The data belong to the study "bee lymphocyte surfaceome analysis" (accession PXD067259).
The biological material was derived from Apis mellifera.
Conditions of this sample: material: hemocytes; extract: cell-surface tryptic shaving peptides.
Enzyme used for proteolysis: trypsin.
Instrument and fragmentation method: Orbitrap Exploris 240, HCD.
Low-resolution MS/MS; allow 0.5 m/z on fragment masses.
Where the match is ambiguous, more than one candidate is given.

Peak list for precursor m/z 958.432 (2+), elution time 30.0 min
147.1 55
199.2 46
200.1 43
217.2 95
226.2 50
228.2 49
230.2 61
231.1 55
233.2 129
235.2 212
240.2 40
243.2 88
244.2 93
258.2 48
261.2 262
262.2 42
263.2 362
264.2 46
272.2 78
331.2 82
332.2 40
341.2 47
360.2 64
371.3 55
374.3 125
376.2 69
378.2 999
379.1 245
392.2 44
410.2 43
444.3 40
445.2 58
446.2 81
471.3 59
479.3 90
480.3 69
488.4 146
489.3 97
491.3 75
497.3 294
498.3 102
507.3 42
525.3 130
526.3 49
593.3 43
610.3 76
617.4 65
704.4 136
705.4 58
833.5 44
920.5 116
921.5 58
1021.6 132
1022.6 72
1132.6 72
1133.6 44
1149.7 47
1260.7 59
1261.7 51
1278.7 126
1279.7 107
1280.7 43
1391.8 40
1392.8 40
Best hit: FDDFIEQTSESENLNK
ID confidence: 99%
Could also be: none close
Elemental formula: C82H122N20O33; Cleavages seen: 14 of 15
Labelled peaks:
- b3, 378.2
- b2, 263.2
- a4, 497.3
- y2, 261.2
- b3 isotope, 379.1
- a2, 235.2
- y4, 488.4
- y6, 704.4
- y9, 1021.6
- b4, 525.3
- y11, 1278.7
- y3, 374.3
- y8, 920.5
- y11 isotope, 1279.7
- y2-NH3, 244.2
- y2-H2O, 243.2
- a5, 610.3
- y10-NH3, 1132.6
- y9 isotope, 1022.6
- y5, 617.4
- b3-H2O, 360.2
- y4-NH3, 471.3
- y11-H2O, 1260.7
- y8 isotope, 921.5
- y6 isotope, 705.4
- y1, 147.1
- b4 isotope, 526.3
- y10, 1149.7
- y7, 833.5
- y10-NH3 isotope, 1133.6
- b4-H2O, 507.3
- y12, 1391.8
- y12 isotope, 1392.8